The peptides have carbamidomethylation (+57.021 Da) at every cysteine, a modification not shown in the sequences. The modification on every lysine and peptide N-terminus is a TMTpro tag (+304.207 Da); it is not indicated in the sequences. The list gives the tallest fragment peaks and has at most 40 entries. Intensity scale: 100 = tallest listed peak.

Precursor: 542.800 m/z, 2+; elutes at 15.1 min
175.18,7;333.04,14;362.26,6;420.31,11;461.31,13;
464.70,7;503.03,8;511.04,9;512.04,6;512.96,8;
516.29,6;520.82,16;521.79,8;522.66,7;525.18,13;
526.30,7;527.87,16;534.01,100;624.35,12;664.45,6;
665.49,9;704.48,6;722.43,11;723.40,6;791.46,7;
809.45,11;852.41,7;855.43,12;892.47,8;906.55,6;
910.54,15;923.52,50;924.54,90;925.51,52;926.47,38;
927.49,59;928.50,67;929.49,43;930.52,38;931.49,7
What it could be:
1) GVSSSSTR (prob. 98%)
Molecular formula: C37[13C]7H78N12[15N]2O17
Calculated mass: 1083.5845 Da
Backbone bonds with an ion: 5 of 7
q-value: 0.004
Taxon: Rattus norvegicus
Neutral mass: 1083.585 Da
Assigned peaks: y1+ 175.18; b1+ 362.26; b2+ 461.31; precursor-H2O++ 534.01; y6+ 624.35; b5-H2O+ 704.48; b5+ 722.43; b6-H2O+ 791.46; b6+ 809.45; b7-H2O+ 892.47; b7+ 910.54

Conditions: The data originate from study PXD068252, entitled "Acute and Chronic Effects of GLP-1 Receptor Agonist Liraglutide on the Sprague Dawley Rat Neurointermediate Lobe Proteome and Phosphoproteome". Source organism: Rattus norvegicus. Recorded for this sample: material: neurointermediate lobe of pituitary; strain: Sprague Dawley; fraction: 10. Protease: trypsin. Run on Orbitrap Fusion Lumos, fragmented with CID. Fragment m/z values are accurate only to about 0.5.